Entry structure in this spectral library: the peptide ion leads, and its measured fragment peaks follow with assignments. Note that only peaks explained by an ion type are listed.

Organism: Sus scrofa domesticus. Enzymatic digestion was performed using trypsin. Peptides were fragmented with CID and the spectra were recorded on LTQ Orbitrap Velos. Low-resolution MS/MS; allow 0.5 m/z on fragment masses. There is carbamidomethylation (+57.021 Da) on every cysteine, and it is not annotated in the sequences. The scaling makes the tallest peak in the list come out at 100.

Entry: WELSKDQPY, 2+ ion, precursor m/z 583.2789
(980.48,5) <y8 M+1>
(979.55,10) <y8>
(888.46,9) <b7 M+1>
(887.42,21) <b7>
(871.46,10) <b7-NH3 M+1>
(870.37,21) <b7-NH3>
(851.46,12) <y7 M+1>
(850.49,100) <y7>
(738.49,14) <y6 M+1>
(737.46,42) <y6>
(650.42,8) <y5>
(429.27,8) <b3>
(316.22,55) <b2>
(288.26,11) <a2>
(279.22,64) <y2>
Estimated confidence: 99%

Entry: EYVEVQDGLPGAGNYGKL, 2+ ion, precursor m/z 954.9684
(1389.90,5) <y14 M+1>
(1388.86,6) <y14>
(1289.77,10) <y13>
(1272.85,4) <y13-NH3>
(1162.81,5) <y12 M+1>
(1161.70,21) <y12>
(1047.60,7) <y11 M+1>
(1046.63,14) <y11>
(1034.61,11) <b9 M+1>
(1033.46,21) <b9>
(989.78,5) <y10>
(903.72,4) <b8-H2O M+1>
(902.53,6) <b8-H2O>
(877.58,34) <y9 M+1>
(876.54,100) <y9>
(863.54,3) <b7>
(858.47,5) <y9-H2O>
(779.51,3) <y8>
(731.40,3) <b6-NH3>
(652.40,3) <y6 M+1>
(651.52,7) <y6>
(392.25,4) <b3>
Estimated confidence: 99%